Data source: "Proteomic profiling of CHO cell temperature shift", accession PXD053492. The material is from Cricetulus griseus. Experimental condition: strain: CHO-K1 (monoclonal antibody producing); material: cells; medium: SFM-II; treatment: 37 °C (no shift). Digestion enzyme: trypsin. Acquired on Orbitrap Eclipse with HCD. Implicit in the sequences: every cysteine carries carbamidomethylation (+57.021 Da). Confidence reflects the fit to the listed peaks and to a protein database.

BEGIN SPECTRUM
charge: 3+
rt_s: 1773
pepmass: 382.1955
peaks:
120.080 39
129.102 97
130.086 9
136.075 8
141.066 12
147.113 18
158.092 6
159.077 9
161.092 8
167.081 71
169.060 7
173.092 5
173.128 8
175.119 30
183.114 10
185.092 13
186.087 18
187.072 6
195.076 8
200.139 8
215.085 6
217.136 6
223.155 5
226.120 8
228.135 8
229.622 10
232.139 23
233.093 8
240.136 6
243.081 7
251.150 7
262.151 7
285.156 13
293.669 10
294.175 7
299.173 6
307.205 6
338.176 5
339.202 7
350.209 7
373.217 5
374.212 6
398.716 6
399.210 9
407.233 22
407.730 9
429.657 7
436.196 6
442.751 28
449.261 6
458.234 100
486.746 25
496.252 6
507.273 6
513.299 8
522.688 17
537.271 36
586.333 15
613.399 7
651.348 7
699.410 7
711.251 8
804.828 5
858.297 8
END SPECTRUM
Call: EMANLKPEGR
Estimated confidence: secure
Not ruled out: none
Modifications: none
Theoretical neutral mass: 1143.5706 Da
Precursor mass error: -5.2 ppm
Order taken from the database: E1-M2, P7-E8
Fragment annotation: y4 (458.234); y1 (175.119); y8 2+ (442.751); y2 (232.139); y7 2+ (407.233); y5 (586.333); y5-NH3 2+ (285.156); y4 2+ (229.622); y5 2+ (293.669); a2 (233.093); y6 (699.410); y6 2+ (350.209); b2-H2O (243.081); y7-NH3 2+ (398.716); ANL internal (299.173); y1-NH3 (158.092)